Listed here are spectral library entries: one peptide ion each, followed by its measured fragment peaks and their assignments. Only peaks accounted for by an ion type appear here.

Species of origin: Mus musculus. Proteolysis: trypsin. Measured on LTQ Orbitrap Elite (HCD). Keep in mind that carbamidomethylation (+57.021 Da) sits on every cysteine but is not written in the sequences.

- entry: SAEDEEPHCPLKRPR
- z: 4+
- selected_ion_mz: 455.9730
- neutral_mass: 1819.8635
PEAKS
131.082 <61.18> = a2
159.077 <24.37> = b2
173.092 <7.35> = int AE-28
175.119 <3.74> = y1
201.087 <3.97> = int AE
217.082 <6.10> = int ED-28
227.067 <9.19> = int ED-18
235.119 <7.51> = int PH
241.082 <5.34> = int EE-18
245.077 <13.50> = int ED
259.093 <4.20> = int EE
355.203 <8.69> = y8^3+
356.109 <7.59> = int EDE-18
374.120 <6.69> = int EDE
383.757 <10.22> = y6^2+
387.554 <41.75> = y9^3+
463.772 <21.02> = y7^2+
473.582 <5.12> = y11^3+
511.925 <14.31> = y12^3+
532.301 <17.53> = y8^2+
554.939 <14.93> = y13^3+
572.314 <8.20> = y9-17^2+
578.619 <4.58> = y14^3+
578.952 <6.01> = y14^3+ M+1
580.827 <100.00> = y9^2+
636.344 <6.13> = y10-18^2+
645.349 <15.20> = y10^2+
701.361 <3.43> = y11-17^2+
709.870 <14.27> = y11^2+
766.504 <4.86> = y6
767.381 <11.66> = y12^2+
ID confidence: 0.99

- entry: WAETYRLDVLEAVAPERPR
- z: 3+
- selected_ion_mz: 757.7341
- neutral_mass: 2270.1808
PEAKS
136.076 <39.68> = imm Y
159.092 <91.84> = imm W
175.119 <39.80> = y1
214.640 <42.89> = y3^2+
230.129 <25.62> = a2
272.174 <24.02> = y2
327.688 <47.69> = y5^2+
363.207 <28.23> = y6^2+
387.163 <13.19> = b3
412.740 <21.49> = y7^2+
448.260 <55.18> = y8^2+
512.779 <17.23> = y9^2+
513.284 <20.54> = y9^2+ M+1
567.778 <17.72> = b9^2+
618.859 <48.37> = y11^2+
629.015 <18.01> = y16^3+
629.348 <29.57> = y16^3+ M+1
636.356 <13.99> = y5-18
637.342 <45.12> = y5-17
654.371 <100.00> = y5
688.844 <26.51> = b11^2+
708.379 <28.74> = y6-17
724.366 <16.96> = b12^2+
724.868 <19.71> = b12^2+ M+1
725.405 <51.51> = y6
751.737 <13.78> = prec-18^3+
752.062 <41.87> = prec-17^3+
824.467 <24.21> = y7
878.479 <12.47> = y8-17
895.513 <13.80> = y8
934.499 <13.15> = y16-17^2+
999.020 <18.41> = y17-17^2+
1007.533 <27.66> = y17^2+
1024.564 <21.47> = y9
1035.499 <50.23> = b8
1043.058 <18.37> = y18^2+
1134.562 <33.01> = b9
1247.623 <23.05> = b10
1376.696 <27.08> = b11
1447.726 <14.98> = b12
ID confidence: 0.99

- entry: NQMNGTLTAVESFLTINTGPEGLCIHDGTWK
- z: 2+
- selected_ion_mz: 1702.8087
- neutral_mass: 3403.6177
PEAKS
243.109 <29.30> = b2
374.149 <13.97> = b3
491.261 <61.88> = y4
606.289 <24.73> = y5
628.256 <11.49> = b6-18
629.234 <12.10> = b6-17
646.265 <9.97> = b6
741.336 <19.34> = b7-18
742.319 <11.94> = b7-17
743.345 <49.83> = y6
759.349 <13.73> = b7
842.381 <18.43> = b8-18
843.364 <15.51> = b8-17
856.429 <17.14> = y7
860.389 <16.15> = b8
913.420 <22.12> = b9-18
914.409 <16.40> = b9-17
931.427 <17.50> = b9
1012.485 <17.45> = b10-18
1013.477 <21.14> = b10-17
1016.458 <38.75> = y8
1030.497 <26.26> = b10
1129.544 <8.19> = y9
1141.525 <10.26> = b11-18
1142.514 <9.33> = b11-17
1159.538 <22.33> = b11
1186.564 <30.71> = y10
1246.579 <9.04> = b12
1375.629 <11.79> = b13-18
1412.654 <36.69> = y12
1459.207 <11.80> = y27^2+
1469.677 <59.11> = y13
1506.738 <7.92> = b14
1516.236 <13.26> = y28^2+
1570.724 <39.97> = y14
1572.739 <9.51> = y29-18^2+
1581.771 <11.32> = y29^2+
1589.761 <13.02> = b15-18
1590.742 <10.31> = b15-17
1607.782 <8.46> = b15
1666.775 <13.06> = y15-18
1667.760 <15.74> = y15-17
1684.768 <96.05> = y15
1693.794 <36.04> = prec-18^2+
1694.299 <100.00> = prec-17^2+
1797.854 <28.53> = y16
1898.896 <41.25> = y17
ID confidence: 0.90

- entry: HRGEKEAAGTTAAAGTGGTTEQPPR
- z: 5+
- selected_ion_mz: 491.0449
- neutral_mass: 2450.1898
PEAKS
175.119 <22.64> = y1
185.116 <11.11> = y3^2+
272.173 <13.27> = y2
369.225 <100.00> = y3
440.227 <8.63> = b8^2+
480.250 <8.86> = y4-17
497.283 <39.45> = y4
510.251 <9.02> = b10-18^2+
519.262 <13.05> = b10^2+
560.779 <14.93> = b11-18^2+
569.784 <19.43> = b11^2+
596.298 <17.77> = b12-18^2+
605.302 <48.73> = b12^2+
626.325 <18.81> = y5
631.817 <8.76> = b13-18^2+
640.821 <44.53> = b13^2+
676.337 <16.78> = b14^2+
704.849 <10.27> = b15^2+
727.372 <13.26> = y6
ID confidence: 0.99

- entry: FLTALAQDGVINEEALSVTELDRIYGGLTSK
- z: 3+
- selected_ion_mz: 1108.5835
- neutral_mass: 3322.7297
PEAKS
120.081 <33.51> = imm F
129.102 <9.57> = y1-18
173.092 <12.21> = int TA
233.165 <38.99> = a2
261.160 <38.24> = b2
268.166 <15.09> = int LTA-18
286.176 <26.70> = int LTA
335.192 <14.60> = y3
344.197 <35.03> = b3-18
357.214 <9.59> = int TALA
362.208 <24.18> = b3
405.248 <8.81> = a4
415.234 <48.81> = b4-18
433.245 <38.38> = b4
518.333 <16.66> = a5
528.315 <10.09> = b5-18
546.328 <16.10> = b5
562.321 <15.52> = y6
599.353 <12.04> = b6-18
617.365 <13.24> = b6
725.378 <15.79> = y7
976.518 <10.08> = y18^2+
994.562 <16.60> = y9
1041.031 <11.39> = y19^2+
1098.060 <46.32> = y20^2+
1154.602 <70.50> = y21^2+
1222.668 <9.26> = y11
1232.648 <68.68> = y23^2+
1290.157 <62.59> = y24^2+
1345.179 <9.66> = y25-18^2+
1345.678 <35.67> = y25-17^2+
1354.187 <39.35> = y25^2+
1372.697 <15.94> = b13
1381.204 <13.26> = y26-17^2+
1389.707 <100.00> = y26^2+
1446.255 <25.51> = y27^2+
1452.754 <22.77> = y13
1638.856 <22.95> = y15
1823.009 <10.04> = y17
ID confidence: 0.99

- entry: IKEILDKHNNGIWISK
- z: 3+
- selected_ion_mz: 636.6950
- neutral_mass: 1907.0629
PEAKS
129.102 <100.00> = y1-18
130.086 <6.36> = y1-17
147.112 <10.67> = y1
159.091 <9.50> = imm W
215.139 <7.17> = int EI-28
216.134 <6.50> = y2-18
234.144 <28.29> = y2
242.186 <12.19> = b2
243.134 <5.49> = int EI
244.130 <3.25> = int DK
347.229 <7.88> = y3
353.217 <3.31> = b3-18
371.228 <13.40> = b3
484.311 <3.59> = b4
533.307 <10.62> = y4
534.781 <8.52> = y9^2+
598.831 <8.66> = y10^2+
598.999 <9.29> = y15^3+
599.334 <17.18> = y15^3+ M+1
631.845 <3.59> = b11^2+
647.337 <3.37> = y11-18^2+
656.339 <5.19> = y11^2+
688.387 <2.75> = b12^2+
712.884 <8.03> = y12^2+
760.912 <2.75> = y13-17^2+
769.426 <11.75> = y13^2+
781.424 <3.73> = b13^2+
817.449 <5.34> = y7
824.943 <8.43> = y14-18^2+
825.438 <11.12> = y14-17^2+
833.948 <17.80> = y14^2+
897.990 <6.86> = y15^2+
931.495 <9.31> = y8
1068.558 <8.94> = y9
ID confidence: 0.99